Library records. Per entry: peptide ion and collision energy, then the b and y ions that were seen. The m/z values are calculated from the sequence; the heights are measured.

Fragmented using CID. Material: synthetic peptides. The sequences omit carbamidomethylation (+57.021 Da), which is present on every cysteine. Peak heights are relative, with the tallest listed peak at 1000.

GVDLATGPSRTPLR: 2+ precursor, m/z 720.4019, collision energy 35
272.12  21 b3+
288.20  7 y2+
385.21  38 b4+
385.26  38 y3+
442.26  38 y8++
456.25  15 b5+
486.30  31 y4+
492.78  26 y9++
528.28  31 b11++
528.30  31 y10++
557.29  23 b6+
576.80  19 b12++
584.84  1000 y11++
614.31  26 b7+
633.35  21 b13++
642.36  55 y12++
642.40  55 y5+
691.89  75 y13++
711.37  774 b8+
729.44  6 y6+
798.40  22 b9+
826.49  25 y7+
883.51  27 y8+
954.50  31 b10+
984.56  13 y9+
1055.55  52 b11+
1055.60  52 y10+
1152.60  6 b12+
1168.68  8 y11+
1265.68  89 b13+
1283.71  17 y12+

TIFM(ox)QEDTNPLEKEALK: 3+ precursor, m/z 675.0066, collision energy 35
215.14  25 b2+
260.20  2 y2+
331.23  3 y3+
359.21  1 y6++
362.21  8 b3+
415.75  1 y7++
460.28  6 y4+
464.28  17 y8++
509.24  8 b4+
521.30  4 y9++
571.82  30 y10++
588.37  84 y5+
629.34  22 y11++
637.30  10 b5+
693.86  25 y12++
717.41  3 y6+
757.89  72 y13++
766.34  11 b6+
830.50  5 y7+
831.41  137 y14++
846.89  3 b14++
881.37  81 b7+
882.41  40 b15++
904.94  1000 y15++
927.55  6 y8+
961.48  8 y16++
982.42  2 b8+
1041.59  1 y9+
1096.46  2 b9+
1142.64  2 y10+
1193.51  1 b10+
1435.64  1 b12+
1514.77  1 y13+

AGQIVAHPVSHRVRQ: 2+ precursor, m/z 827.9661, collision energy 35
257.12  6 b3+
370.21  32 b4+
402.25  10 y3+
437.25  7 b9++
469.28  45 b5+
489.78  36 y8++
540.31  48 b6+
549.30  22 b11++
558.31  58 y9++
558.35  58 y4+
593.83  59 y10++
676.88  30 b13++
677.37  223 b7+
695.41  41 y5+
699.91  84 y12++
754.93  760 b14++
763.94  1000 y13++
774.43  12 b8+
782.44  94 y6+
792.45  96 y14++
873.49  31 b9+
960.53  31 b10+
978.56  112 y8+
1097.59  41 b11+
1115.62  20 y9+
1186.66  44 y10+
1253.69  21 b12+
1285.72  10 y11+
1352.75  6 b13+

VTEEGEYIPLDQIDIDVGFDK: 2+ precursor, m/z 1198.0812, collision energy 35
409.21  3 y3+
459.21  5 b4+
466.23  28 y4+
516.23  1 b5+
565.30  21 y5+
575.29  2 y10++
645.27  12 b6+
680.33  68 y6+
689.35  1 y12++
737.87  5 y13++
793.41  22 y7+
794.42  10 y14++
808.34  51 b7+
908.44  60 y8+
921.42  221 b8+
940.47  1 y16++
1018.47  6 b9+
1021.52  27 y9+
1033.50  8 y18++
1131.56  20 b10+
1149.58  37 y10+
1246.58  10 b11+
1264.61  33 y11+
1374.64  16 b12+
1377.69  6 y12+
1474.74  1000 y13+
1487.73  32 b13+
1587.83  93 y14+
1602.75  14 b14+
1715.84  43 b15+
1750.89  37 y15+
1830.86  15 b16+
1879.93  5 y16+
1929.93  29 b17+
1936.95  11 y17+
1986.95  2 b18+

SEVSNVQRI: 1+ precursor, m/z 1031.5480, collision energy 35
288.20  3 y2+
316.15  11 b3+
403.18  8 b4+
416.26  20 y3+
515.33  45 y4+
517.23  16 b5+
616.29  62 b6+
629.37  43 y5+
716.40  35 y6+
744.35  9 b7+
815.47  1000 y7+
900.45  348 b8+
944.52  12 y8+

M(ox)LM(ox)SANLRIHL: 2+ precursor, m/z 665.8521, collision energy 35
261.13  67 b2+
269.16  137 y2+
326.22  14 y5++
382.24  73 y3+
383.24  8 y6++
408.16  69 b3+
462.27  11 y8++
475.23  24 b8++
495.19  29 b4+
535.79  203 y9++
538.35  181 y4+
566.23  25 b5+
592.33  100 y10++
600.30  1000 b10++
651.43  170 y5+
680.27  16 b6+
765.47  180 y6+
793.36  51 b7+
836.51  99 y7+
923.54  252 y8+
949.46  120 b8+
1062.54  328 b9+
1070.58  124 y9+
1183.66  15 y10+
1199.60  3 b10+

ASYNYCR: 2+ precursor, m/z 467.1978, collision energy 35
159.08  99 b2+
175.12  89 y1+
306.63  1 y4++
322.14  27 b3+
335.15  229 y2+
388.16  1000 y5++
431.68  192 y6++
436.18  171 b4+
498.21  365 y3+
599.25  66 b5+
612.26  480 y4+
759.28  84 b6+
775.32  533 y5+
862.35  39 y6+

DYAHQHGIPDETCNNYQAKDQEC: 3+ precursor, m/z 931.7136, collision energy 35
279.10  4 b2+
308.09  36 y2+
308.13  36 b5++
340.14  1 y5++
350.13  4 b3+
376.66  7 b6++
405.17  29 b7++
436.15  33 y3+
461.71  98 b8++
487.19  44 b4+
510.24  16 b9++
521.22  7 y8++
551.18  63 y4+
567.75  101 b10++
578.24  5 y9++
615.25  83 b5+
632.27  85 b11++
635.26  12 y10++
679.27  328 y5+
682.80  49 b12++
715.28  51 y11++
750.31  417 y6+
752.31  198 b6+
762.81  85 b13++
765.80  53 y12++
809.33  174 b7+
819.83  135 b14++
830.32  97 y13++
876.86  203 b15++
878.37  313 y7+
922.42  631 b8+
936.36  343 y15++
958.39  503 b16++
992.90  33 y16++
1019.47  14 b9+
1021.41  114 y17++
1022.42  648 b17++
1041.43  277 y8+
1057.93  616 b18++
1089.94  26 y18++
1121.98  375 b19++
1134.50  142 b10+
1153.97  23 y19++
1155.47  126 y9+
1179.50  325 b20++
1222.50  79 y20++
1243.52  546 b21++
1258.02  44 y21++
1263.54  90 b11+
1269.52  102 y10+
1308.05  1000 b22++
1339.55  3 y22++
1364.59  32 b12+
1429.55  53 y11+
1524.62  16 b13+
1530.59  47 y12+
1638.66  11 b14+
1659.64  28 y13+
1752.70  6 b15+
1774.66  6 y14+
1871.72  16 y15+
1915.77  6 b16+
1984.80  1 y16+

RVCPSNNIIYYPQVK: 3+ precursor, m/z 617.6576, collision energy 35
236.15  2 y4++
246.18  5 y2+
256.18  3 b2+
257.13  1 b4++
357.67  6 b6++
374.24  8 y3+
399.21  31 y6++
414.69  139 b7++
416.21  50 b3+
455.76  240 y7++
471.23  1000 b8++
471.29  1000 y4+
512.30  19 y8++
513.26  14 b4+
527.78  386 b9++
569.32  17 y9++
600.29  109 b5+
609.31  264 b10++
626.34  2 y10++
634.36  186 y5+
669.86  3 y11++
690.84  129 b11++
714.34  20 b6+
739.37  19 b12++
797.42  507 y6+
798.40  237 y13++
828.38  171 b7+
847.93  8 y14++
852.93  39 b14++
910.50  577 y7+
941.46  217 b8+
1023.59  11 y8+
1054.55  25 b9+
1137.63  1 y9+
1217.61  3 b10+
1251.67  1 y10+

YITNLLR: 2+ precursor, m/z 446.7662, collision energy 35
175.12  25 y1+
258.17  1 y4++
277.15  265 b2+
288.20  48 y2+
308.69  7 y5++
365.23  4 y6++
378.20  35 b3+
401.29  20 y3+
492.25  7 b4+
515.33  59 y4+
605.33  20 b5+
616.38  1000 y5+
718.41  20 b6+
729.46  23 y6+

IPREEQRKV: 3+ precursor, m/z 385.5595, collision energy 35
118.09  3 y1+
184.13  1 b3++
201.64  1 y3++
211.14  3 b2+
246.18  3 y2+
248.65  2 b4++
265.67  54 y4++
313.17  4 b5++
330.20  38 y5++
367.25  1 b3+
377.20  1 b6++
394.72  1 y6++
402.28  2 y3+
455.25  9 b7++
472.77  38 y7++
496.29  26 b4+
519.30  1 b8++
521.29  1000 y8++
530.34  9 y4+
625.33  42 b5+
659.38  2 y5+
753.39  1 b6+
788.43  1 y6+

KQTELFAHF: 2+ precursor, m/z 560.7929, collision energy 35
166.09  17 y1+
244.13  1 b4++
257.16  63 b2+
261.13  7 y4++
303.15  261 y2+
358.21  19 b3+
374.18  158 y3+
374.21  158 b6++
382.19  4 y6++
478.25  1000 b8++
487.25  749 b4+
496.75  64 y8++
521.25  233 y4+
600.34  69 b5+
634.33  155 y5+
747.40  134 b6+
763.38  101 y6+
818.44  668 b7+
864.43  527 y7+
955.50  49 b8+
992.48  444 y8+

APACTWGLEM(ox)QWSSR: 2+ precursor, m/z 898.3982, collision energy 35
262.15  20 y2+
349.18  183 y3+
400.16  52 b4+
470.20  6 y7++
501.21  70 b5+
535.26  233 y4+
555.26  6 y9++
648.30  27 y10++
663.32  189 y5+
687.29  174 b6+
698.82  37 y11++
744.31  42 b7+
778.83  128 y12++
810.36  352 y6+
814.35  79 y13++
857.40  241 b8+
862.88  314 y14++
939.40  468 y7+
986.44  121 b9+
1052.48  192 y8+
1109.50  1000 y9+
1133.48  55 b10+
1261.53  78 b11+
1295.58  465 y10+
1396.63  265 y11+
1447.61  128 b12+
1534.65  36 b13+
1556.66  73 y12+
1621.68  25 b14+
1627.70  62 y13+